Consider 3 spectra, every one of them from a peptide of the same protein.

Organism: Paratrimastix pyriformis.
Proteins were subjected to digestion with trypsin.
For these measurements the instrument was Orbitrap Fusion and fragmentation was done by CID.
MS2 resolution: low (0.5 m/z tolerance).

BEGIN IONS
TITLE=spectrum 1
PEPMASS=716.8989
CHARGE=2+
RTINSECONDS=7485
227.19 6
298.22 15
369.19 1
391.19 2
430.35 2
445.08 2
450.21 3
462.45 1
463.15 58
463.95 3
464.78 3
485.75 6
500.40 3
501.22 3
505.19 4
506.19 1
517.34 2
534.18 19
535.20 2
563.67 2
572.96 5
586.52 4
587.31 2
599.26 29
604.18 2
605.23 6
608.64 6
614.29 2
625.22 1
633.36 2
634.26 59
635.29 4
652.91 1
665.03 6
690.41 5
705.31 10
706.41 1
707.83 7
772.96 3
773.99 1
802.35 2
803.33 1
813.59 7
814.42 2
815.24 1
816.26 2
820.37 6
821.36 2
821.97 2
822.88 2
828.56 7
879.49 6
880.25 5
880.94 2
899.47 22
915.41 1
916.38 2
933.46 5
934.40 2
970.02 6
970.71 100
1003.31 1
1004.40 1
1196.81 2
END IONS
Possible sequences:
#1 [TMT6plex]-TVSPTLAAPEAF | 99%
Assignments: y(4) 463.15 | y(5) 534.18 | y(6) 605.23 | y(9) 916.38 | b(3) 517.34 | b(4) 614.29 | b(6) 828.56 | b(7) 899.47 | b(8) 970.71 | y(4)-H2O 445.08 | precursor-H2O++ 707.83 | y(5) M+1 535.20

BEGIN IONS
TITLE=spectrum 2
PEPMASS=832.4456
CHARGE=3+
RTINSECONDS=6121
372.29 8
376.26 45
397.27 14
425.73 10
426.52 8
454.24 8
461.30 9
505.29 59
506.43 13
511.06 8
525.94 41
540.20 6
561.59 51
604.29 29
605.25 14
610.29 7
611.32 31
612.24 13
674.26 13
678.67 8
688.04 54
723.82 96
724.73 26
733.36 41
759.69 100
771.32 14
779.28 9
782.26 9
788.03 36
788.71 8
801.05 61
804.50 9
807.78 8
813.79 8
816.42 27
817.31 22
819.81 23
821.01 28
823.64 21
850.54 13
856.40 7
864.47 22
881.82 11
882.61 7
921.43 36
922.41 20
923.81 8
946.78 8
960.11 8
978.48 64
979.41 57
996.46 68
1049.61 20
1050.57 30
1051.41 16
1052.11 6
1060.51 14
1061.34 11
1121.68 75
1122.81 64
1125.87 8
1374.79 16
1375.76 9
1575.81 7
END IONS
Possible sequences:
#1 [TMT6plex]-AAPAAPAAAEAPEVAGGMEVEK[TMT6plex] | 99%
Assignments: y(1) 376.26 | y(2) 505.29 | y(3) 604.29 | y(4) 733.36 | y(5) 864.47 | y(6) 921.43 | y(7) 978.48 | y(8) 1049.61 | y(11) 1374.79 | y(11)++ 688.04 | y(14)++ 823.64 | b(2) 372.29 | b(4) 540.20 | b(5) 611.32 | b(8) 850.54 | b(8)++ 425.73 | b(10) 1050.57 | b(11) 1121.68 | b(11)++ 561.59 | b(12)++ 610.29 | b(13)++ 674.26 | b(15)++ 759.69 | b(17)++ 816.42 | b(18)++ 881.82 | b(19)++ 946.78 | b(20)++ 996.46 | b(21)++ 1060.51 | y(6)++ or b(9)++ 461.30 | b(14)++ or y(12)++ 723.82 | y(13)++ or b(16)++ 788.03 | y(2) M+1 506.43 | y(3) M+1 605.25 | b(5) M+1 612.24 | y(6) M+1 922.41 | b(10) M+1 1051.41 | b(11) M+1 1122.81 | y(11) M+1 1375.76

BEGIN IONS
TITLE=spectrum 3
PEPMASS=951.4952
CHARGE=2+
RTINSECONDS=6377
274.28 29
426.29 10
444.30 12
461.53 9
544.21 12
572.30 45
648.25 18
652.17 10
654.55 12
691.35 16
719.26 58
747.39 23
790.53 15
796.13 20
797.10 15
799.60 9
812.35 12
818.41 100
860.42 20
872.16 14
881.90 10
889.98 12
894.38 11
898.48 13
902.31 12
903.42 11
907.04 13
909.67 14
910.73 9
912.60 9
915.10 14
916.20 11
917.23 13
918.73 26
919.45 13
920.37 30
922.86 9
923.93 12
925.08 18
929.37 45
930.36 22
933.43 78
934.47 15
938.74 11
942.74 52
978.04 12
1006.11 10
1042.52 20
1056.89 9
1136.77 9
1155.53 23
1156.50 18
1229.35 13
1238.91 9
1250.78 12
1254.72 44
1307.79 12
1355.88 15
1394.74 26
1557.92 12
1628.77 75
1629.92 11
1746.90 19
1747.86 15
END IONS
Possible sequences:
#1 [TMT6plex]-DYSGNYLLVTGTDVR | 99%
Assignments: y(2) 274.28 | y(6) 648.25 | y(7) 747.39 | y(8) 860.42 | y(10) 1136.77 | y(11) 1250.78 | y(12) 1307.79 | y(12)++ 654.55 | y(13) 1394.74 | y(14) 1557.92 | b(4) 652.17 | b(6) 929.37 | b(7) 1042.52 | b(8) 1155.53 | b(9) 1254.72 | b(10) 1355.88 | b(13) 1628.77 | precursor-H2O++ 942.74 | b(6) M+1 930.36 | b(8) M+1 1156.50 | b(13) M+1 1629.92

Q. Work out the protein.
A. Pre-mRNA-processing factor 19 (PAPYR_1961, A0ABQ8UQH0).

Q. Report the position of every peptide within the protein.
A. AAPAAPAAAEAPEVAGGMEVEK (98-119), TVSPTLAAPEAF (146-157), DYSGNYLLVTGTDVR (404-418).

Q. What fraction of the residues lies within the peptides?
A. 10% (49 of 473 residues).